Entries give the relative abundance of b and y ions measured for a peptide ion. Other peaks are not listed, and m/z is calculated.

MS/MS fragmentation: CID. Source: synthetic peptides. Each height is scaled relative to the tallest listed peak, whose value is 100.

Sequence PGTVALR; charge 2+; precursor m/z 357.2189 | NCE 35
155.081 ; intensité 35 [b2]
175.119 ; intensité 35 [y1]
229.658 ; intensité 8 [y4++]
256.129 ; intensité 22 [b3]
280.182 ; intensité 4 [y5++]
288.203 ; intensité 14 [y2]
308.692 ; intensité 9 [y6++]
359.240 ; intensité 4 [y3]
426.235 ; intensité 6 [b5]
458.309 ; intensité 100 [y4]
539.319 ; intensité 5 [b6]
559.356 ; intensité 72 [y5]
616.378 ; intensité 80 [y6]

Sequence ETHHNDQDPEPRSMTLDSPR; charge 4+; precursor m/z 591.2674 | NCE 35
358.813 ; intensité 10 [b9+++]
359.204 ; intensité 23 [y3]
367.646 ; intensité 5 [b6++]
368.156 ; intensité 1 [b3]
431.676 ; intensité 7 [b7++]
462.566 ; intensité 77 [y12+++]
474.231 ; intensité 16 [y4]
489.189 ; intensité 52 [b8++]
500.909 ; intensité 4 [y13+++]
515.222 ; intensité 3 [b13+++]
537.715 ; intensité 4 [b9++]
543.595 ; intensité 5 [y14+++]
558.902 ; intensité 5 [b14+++]
580.298 ; intensité 55 [y10++]
581.937 ; intensité 5 [y15+++]
602.237 ; intensité 8 [b10++]
644.819 ; intensité 3 [y11++]
665.638 ; intensité 3 [y17+++]
668.622 ; intensité 5 [b17+++]
688.362 ; intensité 3 [y6]
693.346 ; intensité 100 [y12++]
711.324 ; intensité 5 [y18+++]
734.285 ; intensité 3 [b6]
750.859 ; intensité 23 [y13++]
772.330 ; intensité 1 [b13++]
814.888 ; intensité 8 [y14++]
888.374 ; intensité 4 [b15++]
977.371 ; intensité 8 [b8]

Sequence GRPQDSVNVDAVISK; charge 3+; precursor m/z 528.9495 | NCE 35
214.130 ; intensité 8 [b2]
234.145 ; intensité 8 [y2]
321.154 ; intensité 11 [b6++]
347.229 ; intensité 22 [y3]
366.219 ; intensité 11 [y7++]
370.688 ; intensité 90 [b7++]
423.240 ; intensité 49 [y8++]
427.709 ; intensité 53 [b8++]
439.241 ; intensité 3 [b4]
446.297 ; intensité 8 [y4]
472.774 ; intensité 13 [y9++]
477.244 ; intensité 93 [b9++]
516.290 ; intensité 4 [y10++]
517.334 ; intensité 44 [y5]
534.757 ; intensité 2 [b10++]
554.268 ; intensité 6 [b5]
570.276 ; intensité 7 [b11++]
573.804 ; intensité 1 [y11++]
619.810 ; intensité 11 [b12++]
632.361 ; intensité 100 [y6]
641.300 ; intensité 16 [b6]
676.352 ; intensité 24 [b13++]
686.359 ; intensité 5 [y13++]
719.868 ; intensité 8 [b14++]
731.430 ; intensité 31 [y7]
740.369 ; intensité 34 [b7]
845.473 ; intensité 77 [y8]
854.411 ; intensité 7 [b8]
944.541 ; intensité 3 [y9]

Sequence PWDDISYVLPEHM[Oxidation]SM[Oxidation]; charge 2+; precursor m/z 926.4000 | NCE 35
284.139 ; intensité 2 [b2]
399.166 ; intensité 10 [b3]
400.121 ; intensité 4 [y3]
514.193 ; intensité 28 [b4]
537.180 ; intensité 7 [y4]
627.277 ; intensité 14 [b5]
666.222 ; intensité 3 [y5]
669.807 ; intensité 1 [y11++]
714.309 ; intensité 8 [b6]
727.321 ; intensité 3 [y12++]
763.275 ; intensité 100 [y6]
800.361 ; intensité 7 [b13++]
843.877 ; intensité 5 [b14++]
876.359 ; intensité 53 [y7]
877.373 ; intensité 35 [b7]
975.427 ; intensité 17 [y8]
976.441 ; intensité 29 [b8]
1089.525 ; intensité 36 [b9]
1138.491 ; intensité 11 [y9]
1225.523 ; intensité 26 [y10]
1315.620 ; intensité 2 [b11]
1338.607 ; intensité 8 [y11]
1452.679 ; intensité 2 [b12]
1453.634 ; intensité 4 [y12]
1568.661 ; intensité 4 [y13]

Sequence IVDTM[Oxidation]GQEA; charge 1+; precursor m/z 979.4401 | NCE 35
551.213 ; intensité 13 [y5]
576.270 ; intensité 19 [b5]
633.291 ; intensité 10 [b6]
652.261 ; intensité 19 [y6]
761.350 ; intensité 56 [b7]
767.288 ; intensité 38 [y7]
866.356 ; intensité 2 [y8]
890.392 ; intensité 100 [b8]

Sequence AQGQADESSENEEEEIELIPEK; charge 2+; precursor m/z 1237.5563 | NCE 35
373.208 ; intensité 100 [y3]
385.183 ; intensité 2 [b4]
456.220 ; intensité 4 [b5]
486.292 ; intensité 35 [y4]
571.247 ; intensité 11 [b6]
599.376 ; intensité 17 [y5]
700.290 ; intensité 9 [b7]
728.419 ; intensité 44 [y6]
736.362 ; intensité 1 [y12++]
787.322 ; intensité 9 [b8]
800.883 ; intensité 1 [y13++]
841.503 ; intensité 19 [y7]
844.399 ; intensité 1 [y14++]
874.354 ; intensité 8 [b9]
952.436 ; intensité 3 [y16++]
970.546 ; intensité 19 [y8]
1003.396 ; intensité 15 [b10]
1045.468 ; intensité 2 [y18++]
1099.588 ; intensité 27 [y9]
1109.498 ; intensité 2 [y19++]
1117.439 ; intensité 7 [b11]
1138.008 ; intensité 22 [y20++]
1202.038 ; intensité 3 [y21++]
1228.631 ; intensité 15 [y10]
1246.482 ; intensité 3 [b12]
1357.673 ; intensité 18 [y11]
1375.524 ; intensité 9 [b13]
1471.716 ; intensité 44 [y12]
1504.567 ; intensité 11 [b14]
1600.759 ; intensité 56 [y13]
1633.610 ; intensité 11 [b15]
1687.791 ; intensité 35 [y14]
1746.694 ; intensité 17 [b16]
1774.823 ; intensité 45 [y15]
1875.736 ; intensité 13 [b17]
1903.865 ; intensité 24 [y16]
1988.820 ; intensité 22 [b18]

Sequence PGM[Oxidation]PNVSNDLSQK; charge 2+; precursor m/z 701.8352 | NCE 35
275.171 ; intensité 3 [y2]
302.117 ; intensité 25 [b3]
352.682 ; intensité 2 [y6++]
362.203 ; intensité 33 [y3]
396.198 ; intensité 4 [y7++]
399.170 ; intensité 4 [b4]
445.733 ; intensité 5 [y8++]
475.287 ; intensité 22 [y4]
502.754 ; intensité 3 [y9++]
513.213 ; intensité 44 [b5]
551.280 ; intensité 15 [y10++]
590.314 ; intensité 6 [y5]
612.281 ; intensité 19 [b6]
624.798 ; intensité 20 [y11++]
653.309 ; intensité 3 [y12++]
791.389 ; intensité 41 [y7]
813.356 ; intensité 4 [b8]
890.458 ; intensité 10 [y8]
928.383 ; intensité 18 [b9]
1004.501 ; intensité 6 [y9]
1041.467 ; intensité 6 [b10]
1101.553 ; intensité 100 [y10]
1128.499 ; intensité 3 [b11]
1256.558 ; intensité 6 [b12]
1305.610 ; intensité 2 [y12]

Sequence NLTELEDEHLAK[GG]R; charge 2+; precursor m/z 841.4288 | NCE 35
329.182 ; intensité 8 [b3]
417.257 ; intensité 17 [y2]
458.225 ; intensité 11 [b4]
488.294 ; intensité 47 [y3]
491.757 ; intensité 7 [y7++]
541.243 ; intensité 3 [b9++]
556.278 ; intensité 6 [y8++]
571.309 ; intensité 20 [b5]
597.786 ; intensité 13 [b10++]
601.378 ; intensité 45 [y4]
612.820 ; intensité 16 [y9++]
633.304 ; intensité 4 [b11++]
677.341 ; intensité 20 [y10++]
700.351 ; intensité 9 [b6]
727.865 ; intensité 100 [y11++]
738.437 ; intensité 62 [y5]
754.373 ; intensité 2 [b12++]
784.407 ; intensité 70 [y12++]
815.378 ; intensité 27 [b7]
867.480 ; intensité 54 [y6]
944.421 ; intensité 6 [b8]
982.506 ; intensité 50 [y7]
1081.480 ; intensité 22 [b9]
1111.549 ; intensité 60 [y8]
1194.564 ; intensité 25 [b10]
1224.633 ; intensité 33 [y9]
1265.601 ; intensité 15 [b11]
1353.676 ; intensité 18 [y10]
1454.723 ; intensité 13 [y11]
1507.739 ; intensité 18 [b12]

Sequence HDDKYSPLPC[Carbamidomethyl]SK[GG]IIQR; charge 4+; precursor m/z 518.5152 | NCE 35
175.119 ; intensité 10 [y1]
184.564 ; intensité 1 [b3++]
248.611 ; intensité 1 [b4++]
253.093 ; intensité 5 [b2]
257.833 ; intensité 4 [y5+++]
265.176 ; intensité 5 [y4++]
303.178 ; intensité 35 [y2]
319.487 ; intensité 1 [b8+++]
330.143 ; intensité 9 [b5++]
340.187 ; intensité 2 [y7+++]
351.838 ; intensité 3 [b9+++]
368.120 ; intensité 7 [b3]
372.538 ; intensité 3 [y8+++]
373.659 ; intensité 20 [b6++]
386.245 ; intensité 12 [y5++]
405.182 ; intensité 8 [b10+++]
410.233 ; intensité 2 [y9+++]
416.262 ; intensité 100 [y3]
422.185 ; intensité 4 [b7++]
429.761 ; intensité 9 [y6++]
434.192 ; intensité 4 [b11+++]
442.583 ; intensité 16 [y10+++]
471.594 ; intensité 9 [y11+++]
478.727 ; intensité 97 [b8++]
496.215 ; intensité 21 [b4]
509.777 ; intensité 36 [y7++]
525.949 ; intensité 2 [y12+++]
527.254 ; intensité 7 [b9++]
529.346 ; intensité 80 [y4]
552.600 ; intensité 22 [b13+++]
558.303 ; intensité 79 [y8++]
590.294 ; intensité 20 [b14+++]
607.269 ; intensité 41 [b10++]
614.845 ; intensité 9 [y9++]
632.981 ; intensité 13 [b15+++]
645.332 ; intensité 10 [y15+++]
650.785 ; intensité 22 [b11++]
659.278 ; intensité 30 [b5]
663.372 ; intensité 50 [y10++]
706.888 ; intensité 15 [y11++]
746.310 ; intensité 9 [b6]
771.484 ; intensité 18 [y5]
788.419 ; intensité 3 [y12++]
828.396 ; intensité 13 [b13++]
858.516 ; intensité 4 [y6]
884.938 ; intensité 3 [b14++]
956.447 ; intensité 8 [b8]
1115.599 ; intensité 2 [y8]

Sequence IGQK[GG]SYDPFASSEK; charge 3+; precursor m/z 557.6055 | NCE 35
261.132 ; intensité 1 [y5++]
271.158 ; intensité 1 [b4++]
299.171 ; intensité 2 [b3]
363.187 ; intensité 2 [y3]
383.193 ; intensité 63 [y7++]
396.206 ; intensité 4 [b6++]
440.706 ; intensité 14 [y8++]
450.219 ; intensité 5 [y4]
453.719 ; intensité 40 [b7++]
502.246 ; intensité 3 [b8++]
521.257 ; intensité 12 [y5]
522.238 ; intensité 6 [y9++]
541.309 ; intensité 8 [b4]
565.754 ; intensité 4 [y10++]
575.780 ; intensité 2 [b9++]
611.299 ; intensité 3 [b10++]
628.341 ; intensité 4 [b5]
654.815 ; intensité 1 [b11++]
668.325 ; intensité 8 [y6]
686.823 ; intensité 6 [y11++]
698.331 ; intensité 1 [b12++]
750.852 ; intensité 3 [y12++]
762.852 ; intensité 1 [b13++]
765.378 ; intensité 100 [y7]
779.363 ; intensité 5 [y13++]
791.405 ; intensité 7 [b6]
880.405 ; intensité 7 [y8]
906.432 ; intensité 18 [b7]

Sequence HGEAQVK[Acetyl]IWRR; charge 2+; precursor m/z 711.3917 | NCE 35
324.130 ; intensité 9 [b3]
331.220 ; intensité 1 [y2]
395.167 ; intensité 8 [b4]
514.312 ; intensité 2 [y7++]
517.299 ; intensité 6 [y3]
523.226 ; intensité 19 [b5]
546.285 ; intensité 2 [b9++]
549.830 ; intensité 100 [y8++]
614.352 ; intensité 20 [y9++]
622.294 ; intensité 16 [b6]
624.336 ; intensité 14 [b10++]
630.383 ; intensité 5 [y4]
642.862 ; intensité 27 [y10++]
792.400 ; intensité 14 [b7]
800.489 ; intensité 6 [y5]
899.557 ; intensité 7 [y6]
905.484 ; intensité 17 [b8]
1027.616 ; intensité 4 [y7]
1091.563 ; intensité 13 [b9]
1098.653 ; intensité 11 [y8]
1227.696 ; intensité 2 [y9]
1247.664 ; intensité 66 [b10]
1284.717 ; intensité 3 [y10]

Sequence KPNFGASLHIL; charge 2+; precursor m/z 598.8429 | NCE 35
226.155 ; intensité 3 [b2]
245.186 ; intensité 3 [y2]
340.198 ; intensité 15 [b3]
382.245 ; intensité 3 [y3]
476.754 ; intensité 56 [b9++]
486.269 ; intensité 3 [y9++]
487.266 ; intensité 2 [b4]
533.296 ; intensité 100 [b10++]
534.795 ; intensité 15 [y10++]
582.361 ; intensité 9 [y5]
710.420 ; intensité 2 [y7]
815.441 ; intensité 12 [b8]
857.488 ; intensité 2 [y8]
952.500 ; intensité 9 [b9]
971.531 ; intensité 3 [y9]
1065.584 ; intensité 3 [b10]
1068.584 ; intensité 3 [y10]

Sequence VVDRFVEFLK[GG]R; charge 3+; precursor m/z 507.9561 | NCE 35
175.119 ; intensité 3 [y1]
199.144 ; intensité 6 [b2]
265.674 ; intensité 3 [y3++]
339.208 ; intensité 22 [y4++]
358.708 ; intensité 6 [b6++]
403.730 ; intensité 2 [y5++]
417.257 ; intensité 28 [y2]
423.229 ; intensité 11 [b7++]
470.272 ; intensité 22 [b4]
496.764 ; intensité 10 [b8++]
530.341 ; intensité 17 [y3]
553.306 ; intensité 4 [b9++]
604.849 ; intensité 2 [y8++]
617.341 ; intensité 7 [b5]
662.362 ; intensité 100 [y9++]
674.375 ; intensité 4 [b10++]
677.409 ; intensité 23 [y4]
711.896 ; intensité 21 [y10++]
716.409 ; intensité 9 [b6]
806.452 ; intensité 12 [y5]
845.452 ; intensité 12 [b7]
992.520 ; intensité 5 [b8]
1105.604 ; intensité 1 [b9]

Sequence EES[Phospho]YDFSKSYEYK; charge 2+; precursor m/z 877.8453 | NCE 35
310.176 ; intensité 92 [y2]
409.208 ; intensité 2 [y6++]
426.091 ; intensité 1 [b3]
439.219 ; intensité 28 [y3]
452.724 ; intensité 4 [y7++]
526.258 ; intensité 16 [y8++]
533.692 ; intensité 2 [b8++]
577.208 ; intensité 3 [b9++]
589.154 ; intensité 23 [b4]
602.282 ; intensité 22 [y4]
658.740 ; intensité 10 [b10++]
665.304 ; intensité 96 [y10++]
689.314 ; intensité 80 [y5]
704.181 ; intensité 7 [b5]
723.261 ; intensité 3 [b11++]
748.803 ; intensité 100 [y11++]
804.793 ; intensité 7 [b12++]
813.324 ; intensité 12 [y12++]
817.409 ; intensité 20 [y6]
851.250 ; intensité 22 [b6]
904.441 ; intensité 42 [y7]
938.282 ; intensité 1 [b7]
1051.510 ; intensité 50 [y8]
1066.376 ; intensité 5 [b8]
1153.409 ; intensité 3 [b9]
1166.536 ; intensité 41 [y9]
1316.472 ; intensité 2 [b10]
1329.600 ; intensité 18 [y10]
1445.514 ; intensité 4 [b11]
1608.578 ; intensité 4 [b12]
1625.641 ; intensité 2 [y12]